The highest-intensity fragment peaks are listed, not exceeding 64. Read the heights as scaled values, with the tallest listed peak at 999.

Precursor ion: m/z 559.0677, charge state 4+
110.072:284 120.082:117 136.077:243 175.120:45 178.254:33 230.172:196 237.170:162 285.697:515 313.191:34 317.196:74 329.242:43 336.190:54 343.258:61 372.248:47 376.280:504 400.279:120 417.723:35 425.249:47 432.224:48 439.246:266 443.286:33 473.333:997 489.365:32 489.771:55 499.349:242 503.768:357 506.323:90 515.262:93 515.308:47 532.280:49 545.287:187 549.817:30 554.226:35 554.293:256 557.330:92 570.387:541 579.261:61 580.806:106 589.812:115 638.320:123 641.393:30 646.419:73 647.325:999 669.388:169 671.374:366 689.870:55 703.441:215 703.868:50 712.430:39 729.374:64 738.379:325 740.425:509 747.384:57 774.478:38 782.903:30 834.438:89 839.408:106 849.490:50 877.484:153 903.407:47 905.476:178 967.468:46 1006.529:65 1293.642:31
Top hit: [TMT6plex]-LYYAHETADISAVPPK[TMT6plex]
Conf.: near certain, 99%
Modified residues: a TMT 6/10/11-plex tag on the N-terminus and a TMT 6/10/11-plex tag on K16
Formula: C98[13C]8H163N21[15N]2O29
Intensity explained: 73%
Bond coverage: 15 of 15
Protein match: isochorismate synthase (Dhaf_0469, B8FTY7)
Residues whose order the peaks leave open: none
Marked peaks:
ion	m/z
y1	376.280
y2	473.333
y2^2	237.170
y3	570.387
y3^2	285.697
b1	343.258
b2	506.323
b3	669.388
b4	740.425
b5	877.484
b5^2	439.246
b6	1006.529
b6^2	503.768
b7^2	554.293
b8^2	589.812
b9	1293.642
b9^2	647.325
b10^2	703.868
b11^2	747.384
b12^2	782.903
b7-H2O^2	545.287
b8-H2O^2	580.806
b9-H2O^2	638.320
b11-H2O^2	738.379
a3	641.393
a4	712.430
a5	849.490
imm H	110.072
imm Y	136.077
whole tag	230.172

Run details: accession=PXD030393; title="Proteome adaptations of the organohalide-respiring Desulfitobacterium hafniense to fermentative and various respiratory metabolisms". Derived from Desulfitobacterium hafniense DCB-2. Sample conditions: strain: DCB-2; material: cells; extract: OFF-Gel peptide fraction; fraction: 05. Peptides were generated by digestion with trypsin. Fragmentation by HCD; spectra measured on Orbitrap Fusion Lumos.